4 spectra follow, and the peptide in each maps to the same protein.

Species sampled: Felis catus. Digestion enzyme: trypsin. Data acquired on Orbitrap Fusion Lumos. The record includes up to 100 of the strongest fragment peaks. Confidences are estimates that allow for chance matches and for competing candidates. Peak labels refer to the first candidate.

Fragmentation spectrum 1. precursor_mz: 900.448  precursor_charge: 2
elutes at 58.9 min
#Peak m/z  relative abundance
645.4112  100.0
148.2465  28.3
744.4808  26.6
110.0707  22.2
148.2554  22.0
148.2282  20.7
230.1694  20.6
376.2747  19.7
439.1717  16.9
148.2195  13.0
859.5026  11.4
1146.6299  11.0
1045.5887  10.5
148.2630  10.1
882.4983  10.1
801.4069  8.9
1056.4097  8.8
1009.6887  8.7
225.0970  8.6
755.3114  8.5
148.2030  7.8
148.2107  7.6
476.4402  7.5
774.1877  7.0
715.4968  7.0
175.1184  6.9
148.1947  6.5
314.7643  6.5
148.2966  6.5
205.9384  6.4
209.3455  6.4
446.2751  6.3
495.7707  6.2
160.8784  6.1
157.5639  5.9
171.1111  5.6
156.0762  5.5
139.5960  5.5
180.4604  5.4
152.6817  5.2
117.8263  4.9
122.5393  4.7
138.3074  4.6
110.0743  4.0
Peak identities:
376.2747	y1 +K[TMT6plex]
645.4112	y4 +PTA
744.4808	y5 +V
859.5026	y6 +D
1045.5887	y7 +W
1146.6299	y8 +T
439.1717	b3 +WDH
755.3114	b6 +SQT
1056.4097	b8 +WD
225.0970	int. HS
110.0707	immonium H
230.1694	intact tag
Putative peptide: WDHSQTWDVPTAK[TMT6plex]
Posterior probability: 0.99

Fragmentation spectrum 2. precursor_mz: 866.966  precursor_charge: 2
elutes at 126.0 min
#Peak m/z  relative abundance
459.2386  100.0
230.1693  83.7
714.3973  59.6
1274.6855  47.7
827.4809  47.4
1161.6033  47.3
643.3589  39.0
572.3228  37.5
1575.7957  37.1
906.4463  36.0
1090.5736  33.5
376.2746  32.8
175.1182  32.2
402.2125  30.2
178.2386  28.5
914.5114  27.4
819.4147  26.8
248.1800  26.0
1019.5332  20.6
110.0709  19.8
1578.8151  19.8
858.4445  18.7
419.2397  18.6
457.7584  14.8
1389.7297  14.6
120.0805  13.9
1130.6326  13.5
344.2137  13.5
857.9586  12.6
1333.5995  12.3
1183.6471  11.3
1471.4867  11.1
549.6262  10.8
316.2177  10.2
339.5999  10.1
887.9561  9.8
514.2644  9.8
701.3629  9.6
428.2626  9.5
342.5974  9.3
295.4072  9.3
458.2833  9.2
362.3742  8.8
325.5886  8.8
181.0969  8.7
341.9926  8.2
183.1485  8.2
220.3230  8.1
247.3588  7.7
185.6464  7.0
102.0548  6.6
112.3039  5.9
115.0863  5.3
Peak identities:
175.1182	y1 +R
419.2397	y3 +PF
819.4147	y7
906.4463	y8 +S
1019.5332	y9 +I
1090.5736	y10 +A
1161.6033	y11 +A
1274.6855	y12 +I
344.2137	b1 +[TMT6plex]-N
459.2386	b2 +D
572.3228	b3 +I
643.3589	b4 +A
714.3973	b5 +A
827.4809	b6 +I
914.5114	b7 +S
1183.6471	b10 +PTA
402.2125	y3-NH3
316.2177	a1
857.9586	prec-H2O++
858.4445	prec-NH3++
120.0805	immonium F
230.1693	intact tag
Putative peptide: [TMT6plex]-NDIAAISPTAMPFR
Posterior probability: 0.99

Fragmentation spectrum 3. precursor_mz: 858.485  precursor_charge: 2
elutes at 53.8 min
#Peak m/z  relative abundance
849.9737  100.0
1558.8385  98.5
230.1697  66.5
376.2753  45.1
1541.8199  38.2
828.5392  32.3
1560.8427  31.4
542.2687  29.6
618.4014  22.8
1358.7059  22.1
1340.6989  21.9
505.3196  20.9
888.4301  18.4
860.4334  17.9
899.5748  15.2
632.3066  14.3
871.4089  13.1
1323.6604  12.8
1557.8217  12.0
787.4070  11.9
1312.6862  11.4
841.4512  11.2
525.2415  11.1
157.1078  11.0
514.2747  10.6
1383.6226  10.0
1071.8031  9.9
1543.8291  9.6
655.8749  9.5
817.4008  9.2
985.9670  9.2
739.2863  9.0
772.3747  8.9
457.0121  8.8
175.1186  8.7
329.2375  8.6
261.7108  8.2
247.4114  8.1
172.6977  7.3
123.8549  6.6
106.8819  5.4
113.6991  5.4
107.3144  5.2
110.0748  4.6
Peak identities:
376.2753	y1 +K[TMT6plex]
505.3196	y2 +E
618.4014	y3 +L
828.5392	y5 +PI
899.5748	y6 +A
542.2687	b4
817.4008	b6 +QF
888.4301	b7 +A
1340.6989	b11
525.2415	b4-NH3
871.4089	b7-NH3
1323.6604	b11-NH3
514.2747	a4
860.4334	a7
849.9737	prec-NH3++
230.1697	intact tag
Putative peptide: RQQEQFAPILEK[TMT6plex]
Posterior probability: 0.99

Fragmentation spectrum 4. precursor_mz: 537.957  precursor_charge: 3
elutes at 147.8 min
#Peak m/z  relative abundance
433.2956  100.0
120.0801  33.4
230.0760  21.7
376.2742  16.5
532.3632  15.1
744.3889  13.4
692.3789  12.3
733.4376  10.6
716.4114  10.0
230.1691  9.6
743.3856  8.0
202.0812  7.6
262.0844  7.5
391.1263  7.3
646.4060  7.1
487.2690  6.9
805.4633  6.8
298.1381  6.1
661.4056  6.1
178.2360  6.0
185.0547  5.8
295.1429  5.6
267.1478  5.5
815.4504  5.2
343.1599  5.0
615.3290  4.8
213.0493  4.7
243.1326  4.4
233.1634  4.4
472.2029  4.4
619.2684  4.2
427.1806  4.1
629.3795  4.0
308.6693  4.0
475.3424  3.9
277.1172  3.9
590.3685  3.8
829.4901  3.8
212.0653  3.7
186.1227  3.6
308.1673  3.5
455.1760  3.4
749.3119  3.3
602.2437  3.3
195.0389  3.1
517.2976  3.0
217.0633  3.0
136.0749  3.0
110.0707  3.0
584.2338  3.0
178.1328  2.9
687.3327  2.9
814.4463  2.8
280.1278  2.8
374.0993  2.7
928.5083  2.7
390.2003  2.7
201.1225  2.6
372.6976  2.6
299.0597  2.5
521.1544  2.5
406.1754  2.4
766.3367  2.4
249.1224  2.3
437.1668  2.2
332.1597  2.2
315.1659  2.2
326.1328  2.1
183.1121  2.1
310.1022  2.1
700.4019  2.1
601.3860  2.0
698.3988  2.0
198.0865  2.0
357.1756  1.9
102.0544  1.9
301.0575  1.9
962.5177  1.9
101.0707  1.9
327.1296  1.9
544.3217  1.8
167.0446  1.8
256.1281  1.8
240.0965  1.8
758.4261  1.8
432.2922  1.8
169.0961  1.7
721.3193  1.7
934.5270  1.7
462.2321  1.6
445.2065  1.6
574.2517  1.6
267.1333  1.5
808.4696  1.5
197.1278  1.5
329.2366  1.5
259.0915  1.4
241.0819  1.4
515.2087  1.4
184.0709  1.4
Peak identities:
376.2742	y1 +K[TMT6plex]
433.2956	y2 +G
532.3632	y3 +V
646.4060	y4 +N
733.4376	y5 +S
230.0760	b2 +DN
343.1599	b3 +L
472.2029	b4 +E
619.2684	b5 +F
766.3367	b6 +F
629.3795	y4-NH3
716.4114	y5-NH3
829.4901	y6-NH3
212.0653	b2-H2O
213.0493	b2-NH3
326.1328	b3-NH3
455.1760	b4-NH3
602.2437	b5-NH3
749.3119	b6-NH3
202.0812	a2
315.1659	a3
183.1121	int. LS-H2O
201.1225	int. LS
243.1326	int. LE
249.1224	int. EF-CO
267.1478	int. FF-CO
277.1172	int. EF
295.1429	int. FF
357.1756	int. NLE
390.2003	int. LEF
462.2321	int. FLSN
102.0544	immonium E
120.0801	immonium F
230.1691	intact tag
Putative peptide: DNLEFFLSNVGK[TMT6plex]
Posterior probability: 0.99

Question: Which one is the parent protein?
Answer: Fatty acid synthase (FASN, A0ABI7YDG3).